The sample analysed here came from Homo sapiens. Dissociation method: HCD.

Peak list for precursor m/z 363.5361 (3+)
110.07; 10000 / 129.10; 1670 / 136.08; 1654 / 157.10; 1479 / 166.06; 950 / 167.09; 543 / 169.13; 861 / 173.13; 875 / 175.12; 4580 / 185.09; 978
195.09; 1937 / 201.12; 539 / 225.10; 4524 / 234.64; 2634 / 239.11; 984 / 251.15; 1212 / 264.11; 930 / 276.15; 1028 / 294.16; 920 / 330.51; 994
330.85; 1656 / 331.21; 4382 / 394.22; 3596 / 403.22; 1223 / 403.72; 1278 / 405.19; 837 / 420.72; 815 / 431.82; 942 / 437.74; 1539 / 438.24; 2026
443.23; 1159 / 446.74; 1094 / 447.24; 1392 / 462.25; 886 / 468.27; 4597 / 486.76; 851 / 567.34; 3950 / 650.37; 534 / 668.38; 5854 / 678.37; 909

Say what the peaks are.
175.12 [y1 +R], 331.21 [y3 +GV], 468.27 [y4 +H], 234.64 [y4(2+)], 567.34 [y5 +V], 668.38 [y6 +T], 403.22 [y7(2+) +H], 446.74 [y8(2+) +S], 330.51 [y9(3+) +P], 650.37 [y6-H2O], 394.22 [y7-H2O(2+)], 437.74 [y8-H2O(2+)], 169.13 [a2], 129.10 [int. GV-CO], 157.10 [int. GV], 167.09 [int. HG-CO], 173.13 [int. TV-CO], 185.09 [int. PS], 195.09 [int. HG], 201.12 [int. TV], 225.10 [int. SH], 239.11 [int. HT], 294.16 [int. VHG], 110.07 [Imm-H], 403.72 [y7(2+)+i]

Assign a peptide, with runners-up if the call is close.
  VPSHTVHGVR (0.99)